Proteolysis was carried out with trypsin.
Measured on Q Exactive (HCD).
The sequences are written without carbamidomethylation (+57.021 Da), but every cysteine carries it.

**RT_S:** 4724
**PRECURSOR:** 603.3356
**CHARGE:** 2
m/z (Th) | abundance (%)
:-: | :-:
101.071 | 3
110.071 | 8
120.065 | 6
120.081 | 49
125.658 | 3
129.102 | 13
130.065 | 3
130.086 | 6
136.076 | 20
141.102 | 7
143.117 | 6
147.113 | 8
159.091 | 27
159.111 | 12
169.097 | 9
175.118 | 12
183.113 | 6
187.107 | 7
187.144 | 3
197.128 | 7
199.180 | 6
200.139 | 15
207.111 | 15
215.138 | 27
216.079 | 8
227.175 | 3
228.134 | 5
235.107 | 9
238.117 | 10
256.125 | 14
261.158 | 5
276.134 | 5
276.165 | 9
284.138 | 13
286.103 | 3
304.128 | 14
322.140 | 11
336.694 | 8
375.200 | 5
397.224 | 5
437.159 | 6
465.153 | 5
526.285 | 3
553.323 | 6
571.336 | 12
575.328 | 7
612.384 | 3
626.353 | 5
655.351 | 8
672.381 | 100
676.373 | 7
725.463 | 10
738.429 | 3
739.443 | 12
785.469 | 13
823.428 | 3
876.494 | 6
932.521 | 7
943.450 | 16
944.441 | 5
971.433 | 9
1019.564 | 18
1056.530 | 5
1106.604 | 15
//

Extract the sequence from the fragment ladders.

The neutral mass calculated from the precursor m/z 603.3356 and charge 2+ is 1204.657 Da.

The y-ion series, read from the C-terminus, with a start of 19.018 (water plus a proton):
y1 120.065: +101.047 = T
y2 276.165: +156.100 = R
y4 575.328: +299.163 = perhaps L/I + W (order unknown)
y5 672.381: +97.053 = P
y6 785.469: +113.088 = L/I
y8 1019.564: +234.095 = perhaps A + Y, or F + S, or H + P (order unknown)
y9 1106.604: +87.040 = S
Between the last y ion and the whole peptide (MH+): 99.06 = V

Result: VS[234.095 Da]LP[299.163 Da]RT, incomplete where a mass is shown. L stands for leucine or isoleucine, which have the same mass.

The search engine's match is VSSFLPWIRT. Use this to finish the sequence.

SF weighs 234.100, for the gap of 234.095.
WI weighs 299.163, for the gap of 299.163.
The whole peptide comes to 1204.660 Da, against 1204.657 measured.

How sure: very high
Fragment annotation: y5 = 672.381; imm. F = 120.081; imm. W = 159.091; y8 = 1019.564; internal SF-CO = 207.111; y9 = 1106.604; internal SSF-H2O = 304.128; b3-H2O = 256.125; y6 = 785.469; internal PW = 284.138; a2 = 159.111; internal SSF = 322.140; b2-H2O = 169.097; internal SF = 235.107; y2 = 276.165; y5 2+ = 336.694; y5-NH3 = 655.351; b2 = 187.107; y4 = 575.328; y1 = 120.065; internal PWIR = 553.323; internal FL = 261.158; internal LPW = 397.224